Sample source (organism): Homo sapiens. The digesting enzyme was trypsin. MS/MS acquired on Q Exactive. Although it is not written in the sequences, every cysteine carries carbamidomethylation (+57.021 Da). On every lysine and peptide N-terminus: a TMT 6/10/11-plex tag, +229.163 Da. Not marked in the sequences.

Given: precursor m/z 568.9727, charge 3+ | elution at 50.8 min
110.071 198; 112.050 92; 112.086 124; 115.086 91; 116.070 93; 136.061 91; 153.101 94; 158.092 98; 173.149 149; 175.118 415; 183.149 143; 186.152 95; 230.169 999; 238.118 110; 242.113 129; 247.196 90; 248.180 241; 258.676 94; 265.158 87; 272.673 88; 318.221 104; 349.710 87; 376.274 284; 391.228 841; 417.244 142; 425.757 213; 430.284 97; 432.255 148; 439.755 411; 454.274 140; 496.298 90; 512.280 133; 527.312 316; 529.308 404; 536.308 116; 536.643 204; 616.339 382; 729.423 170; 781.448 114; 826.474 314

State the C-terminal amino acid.
Arginine, symbol R.

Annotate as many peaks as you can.
112.086 is imm R-NH3; 158.092 is y1-NH3; 175.118 is y1; 230.169 is tag ion; 242.113 is internal SPG; 265.158 is y5 2+; 272.673 is b3 2+; 349.710 is b5 2+; 391.228 is b6-H3PO4 2+; 432.255 is y4; 439.755 is b7-H3PO4 2+; 496.298 is b8-H3PO4 2+; 512.280 is y5-NH3; 527.312 is b3-NH3; 529.308 is y5; 536.308 is p-H3PO4 3+; 536.643 is p-H3PO4 3+ 13C; 616.339 is y6; 729.423 is y7; 781.448 is b6-H3PO4; 826.474 is y8

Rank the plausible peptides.
RASPGT(+79.97)PLSPGSLR
Confidence in the match: 99%

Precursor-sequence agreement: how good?
Using the theoretical m/z of 568.9714, one obtains an error of +2.3 ppm.